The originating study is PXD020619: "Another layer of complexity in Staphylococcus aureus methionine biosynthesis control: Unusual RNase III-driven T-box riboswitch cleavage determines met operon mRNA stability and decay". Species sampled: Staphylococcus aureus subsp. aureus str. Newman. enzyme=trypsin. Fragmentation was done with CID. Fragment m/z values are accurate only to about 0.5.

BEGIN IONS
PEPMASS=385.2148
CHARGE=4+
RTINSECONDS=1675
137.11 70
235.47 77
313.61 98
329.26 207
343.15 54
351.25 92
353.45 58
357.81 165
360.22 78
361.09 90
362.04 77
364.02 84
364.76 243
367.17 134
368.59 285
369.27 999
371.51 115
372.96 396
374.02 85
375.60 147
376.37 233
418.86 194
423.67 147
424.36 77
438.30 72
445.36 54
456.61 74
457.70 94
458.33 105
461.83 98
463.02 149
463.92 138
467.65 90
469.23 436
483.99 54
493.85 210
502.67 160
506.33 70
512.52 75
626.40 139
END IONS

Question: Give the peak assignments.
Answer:
- 329.26: y_3 +GSR(+10.01)
- 458.33: y_4 +E
- 626.40: y_6 +PA
- 313.61: y_6^2
- 438.30: y_8^2 +LK(+8.01)
- 372.96: y_7-H2O^2
- 369.27: a_3
- 506.33: a_4

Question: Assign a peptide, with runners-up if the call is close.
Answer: M(+15.99)K(+8.01)LHELK(+8.01)PAEGSR(+10.01) (fairly high)

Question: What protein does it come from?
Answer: Large ribosomal subunit protein uL15 (rplO, A6QJ73), residues 1 to 13.

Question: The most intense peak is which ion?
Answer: The signal at m/z 369.27 is annotated a_3: the first 3 residues (MKL), charge 1+, minus CO.

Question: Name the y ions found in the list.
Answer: y3, y4, y6 and y8.